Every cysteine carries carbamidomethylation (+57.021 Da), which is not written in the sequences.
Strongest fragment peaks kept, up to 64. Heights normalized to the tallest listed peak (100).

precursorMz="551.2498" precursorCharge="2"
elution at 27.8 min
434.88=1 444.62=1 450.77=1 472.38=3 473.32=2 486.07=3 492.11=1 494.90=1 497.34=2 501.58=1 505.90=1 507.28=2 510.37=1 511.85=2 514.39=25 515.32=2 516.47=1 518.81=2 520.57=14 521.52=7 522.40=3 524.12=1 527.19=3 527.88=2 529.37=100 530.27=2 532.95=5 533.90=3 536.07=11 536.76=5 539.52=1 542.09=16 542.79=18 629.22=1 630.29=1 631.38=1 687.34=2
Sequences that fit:
- (+42.01)-NDEGDRTPR | possible, 60%
Peaks accounted for:
434.88=1[n/a] 444.62=1[n/a] 450.77=1[n/a] 472.38=3[n/a] 473.32=2[n/a] 486.07=3[n/a] 492.11=1[n/a] 494.90=1[n/a] 497.34=2[n/a] 501.58=1[n/a] 505.90=1[n/a] 507.28=2[n/a] 510.37=1[n/a] 511.85=2[n/a] 514.39=25[n/a] 515.32=2[n/a] 516.47=1[n/a] 518.81=2[n/a] 520.57=14[n/a] 521.52=7[n/a] 522.40=3[n/a] 524.12=1[n/a] 527.19=3[n/a] 527.88=2[n/a] 529.37=100[y4+] 530.27=2[y4+ iso1] 532.95=5[n/a] 533.90=3[n/a] 536.07=11[n/a] 536.76=5[n/a] 539.52=1[n/a] 542.09=16[precursor-H2O++] 542.79=18[n/a] 629.22=1[n/a] 630.29=1[n/a] 631.38=1[n/a] 687.34=2[n/a]

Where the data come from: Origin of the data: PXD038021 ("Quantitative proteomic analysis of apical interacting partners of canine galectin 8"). Organism(s): Canis lupus familiaris. Experimental condition: treatment: GST-galectin 8 pull-down; extract: apical biotinylation and two-step affinity purification. The proteins had been digested by trypsin. For these measurements the instrument was LTQ Orbitrap Elite and fragmentation was done by CID. Fragment tolerance: 0.5 m/z.